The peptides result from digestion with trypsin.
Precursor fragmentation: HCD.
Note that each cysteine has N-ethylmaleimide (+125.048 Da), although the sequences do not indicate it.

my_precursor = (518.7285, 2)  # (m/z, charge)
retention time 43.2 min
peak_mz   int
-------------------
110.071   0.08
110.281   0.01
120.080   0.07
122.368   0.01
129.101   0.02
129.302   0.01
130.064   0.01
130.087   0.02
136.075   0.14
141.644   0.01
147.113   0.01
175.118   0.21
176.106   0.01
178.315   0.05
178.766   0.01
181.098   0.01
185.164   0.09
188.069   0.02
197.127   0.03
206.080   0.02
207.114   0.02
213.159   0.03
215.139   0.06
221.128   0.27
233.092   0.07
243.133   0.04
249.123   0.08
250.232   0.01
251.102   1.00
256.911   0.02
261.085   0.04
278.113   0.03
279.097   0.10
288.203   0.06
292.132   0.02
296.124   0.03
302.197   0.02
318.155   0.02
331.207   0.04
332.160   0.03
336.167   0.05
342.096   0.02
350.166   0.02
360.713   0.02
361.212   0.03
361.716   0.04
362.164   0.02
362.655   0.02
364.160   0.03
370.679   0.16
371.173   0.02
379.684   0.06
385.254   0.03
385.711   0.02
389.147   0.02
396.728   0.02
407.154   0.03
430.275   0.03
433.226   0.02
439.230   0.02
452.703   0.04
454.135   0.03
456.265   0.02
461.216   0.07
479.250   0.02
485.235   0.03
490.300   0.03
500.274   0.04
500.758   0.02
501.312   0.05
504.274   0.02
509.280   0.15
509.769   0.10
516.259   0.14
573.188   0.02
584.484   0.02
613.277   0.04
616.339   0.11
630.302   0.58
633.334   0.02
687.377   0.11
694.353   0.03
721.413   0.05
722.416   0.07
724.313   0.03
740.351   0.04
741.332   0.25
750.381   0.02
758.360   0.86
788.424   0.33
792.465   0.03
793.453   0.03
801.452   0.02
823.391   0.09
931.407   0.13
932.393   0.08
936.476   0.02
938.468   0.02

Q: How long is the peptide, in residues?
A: Residues: 7.

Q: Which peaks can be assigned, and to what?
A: 175.118: y1 +R, 288.203: y2 +L, 516.259: y3 +C, 630.302: y4 +N, 758.360: y5 +Q, 379.684: y5²⁺, 461.216: y6²⁺ +Y, 279.097: b2 +DY, 407.154: b3 +Q, 613.277: y4-NH3, 741.332: y5-NH3, 371.173: y5-NH3²⁺, 452.703: y6-NH3²⁺, 261.085: b2-H2O, 389.147: b3-H2O, 251.102: a2, 292.132: YQ internal, 136.075: imm(Y)

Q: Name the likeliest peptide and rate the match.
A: DYQNCLR
Posterior probability: 99%

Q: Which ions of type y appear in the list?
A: y1, y2, y3, y4, y5 and y6.

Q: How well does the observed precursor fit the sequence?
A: The m/z calculates to 518.7295, so the error is -1.9 ppm.